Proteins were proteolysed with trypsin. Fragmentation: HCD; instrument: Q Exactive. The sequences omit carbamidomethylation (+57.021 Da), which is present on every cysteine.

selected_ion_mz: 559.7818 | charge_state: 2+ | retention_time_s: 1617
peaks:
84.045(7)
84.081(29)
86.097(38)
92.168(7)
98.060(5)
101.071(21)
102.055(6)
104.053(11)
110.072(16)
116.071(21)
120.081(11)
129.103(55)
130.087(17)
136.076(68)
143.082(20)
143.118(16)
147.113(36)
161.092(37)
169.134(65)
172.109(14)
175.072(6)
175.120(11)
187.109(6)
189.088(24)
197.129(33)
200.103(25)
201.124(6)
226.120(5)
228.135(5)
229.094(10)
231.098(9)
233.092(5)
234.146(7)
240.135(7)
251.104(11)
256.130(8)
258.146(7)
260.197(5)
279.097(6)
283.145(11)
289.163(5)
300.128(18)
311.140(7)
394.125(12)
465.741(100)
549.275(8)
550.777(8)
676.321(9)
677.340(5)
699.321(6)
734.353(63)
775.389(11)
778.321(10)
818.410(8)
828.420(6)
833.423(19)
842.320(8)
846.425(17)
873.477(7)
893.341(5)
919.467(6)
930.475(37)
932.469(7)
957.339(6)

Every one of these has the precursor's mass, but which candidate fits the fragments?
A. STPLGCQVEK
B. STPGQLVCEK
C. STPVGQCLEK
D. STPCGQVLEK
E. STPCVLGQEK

The peptide is STPVGQCLEK (C). How many b and y ions does each candidate match? 5 for A, 5 for B, 7 for C, 5 for D and 5 for E.

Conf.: confident
Fragment ions:
| m/z | ion |
|---|---|
| 84.045 | immonium E-H2O |
| 84.081 | immonium K-NH3 |
| 86.097 | immonium L/I |
| 101.071 | immonium Q |
| 102.055 | immonium E |
| 129.103 | y1-H2O |
| 130.087 | y1-NH3 |
| 147.113 | y1 |
| 161.092 | a2 |
| 189.088 | b2 |
| 258.146 | a3 |
| 465.741 | y8 2+ |
| 549.275 | y4 |
| 550.777 | prec-H2O 2+ |
| 734.353 | y6 |
| 833.423 | y7 |
| 930.475 | y8 |